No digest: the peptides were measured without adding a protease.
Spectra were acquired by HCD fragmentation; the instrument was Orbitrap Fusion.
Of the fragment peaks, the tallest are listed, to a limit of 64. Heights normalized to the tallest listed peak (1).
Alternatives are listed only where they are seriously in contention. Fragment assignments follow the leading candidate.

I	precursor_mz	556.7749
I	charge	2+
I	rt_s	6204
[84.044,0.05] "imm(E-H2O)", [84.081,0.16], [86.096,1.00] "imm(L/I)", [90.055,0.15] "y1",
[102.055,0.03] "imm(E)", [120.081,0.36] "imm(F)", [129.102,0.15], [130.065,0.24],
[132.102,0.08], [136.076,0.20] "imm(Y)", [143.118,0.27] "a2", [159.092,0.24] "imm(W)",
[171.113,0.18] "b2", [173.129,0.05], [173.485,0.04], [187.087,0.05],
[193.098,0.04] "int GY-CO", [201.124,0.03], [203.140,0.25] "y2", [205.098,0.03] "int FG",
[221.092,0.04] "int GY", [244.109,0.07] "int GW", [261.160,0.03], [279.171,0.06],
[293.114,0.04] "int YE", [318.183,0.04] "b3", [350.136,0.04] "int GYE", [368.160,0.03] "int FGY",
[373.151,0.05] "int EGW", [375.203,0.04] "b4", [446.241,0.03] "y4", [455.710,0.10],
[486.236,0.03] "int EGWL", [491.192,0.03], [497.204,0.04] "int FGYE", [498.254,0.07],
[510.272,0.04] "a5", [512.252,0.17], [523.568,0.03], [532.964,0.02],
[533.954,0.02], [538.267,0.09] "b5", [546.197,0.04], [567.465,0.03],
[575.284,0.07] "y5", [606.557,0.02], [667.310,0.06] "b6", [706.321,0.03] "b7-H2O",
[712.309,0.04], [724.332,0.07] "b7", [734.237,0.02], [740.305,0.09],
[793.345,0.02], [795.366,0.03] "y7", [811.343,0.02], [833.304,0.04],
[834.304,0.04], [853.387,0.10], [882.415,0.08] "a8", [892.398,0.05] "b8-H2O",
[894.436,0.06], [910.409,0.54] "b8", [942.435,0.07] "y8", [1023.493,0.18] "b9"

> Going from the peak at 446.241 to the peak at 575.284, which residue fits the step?
gap=129.043; residue=glutamate (E); residue mass=129.043

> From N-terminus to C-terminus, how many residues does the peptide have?
Its length is 10 residues.

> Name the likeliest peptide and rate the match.
AVFGYEGWLA
Assignment confidence: very strong

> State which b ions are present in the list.
b2, b3, b4, b5, b6, b7, b8 and b9.

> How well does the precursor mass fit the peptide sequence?
The deviation from the calculated m/z of 556.7742 is +1.3 ppm.

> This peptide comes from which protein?
Non-selective voltage-gated ion channel VDAC2 (VDAC2, P45880), residues 153 to 162.

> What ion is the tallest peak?
The m/z 86.096 peak is imm(L/I), meaning the immonium ion of leucine or isoleucine.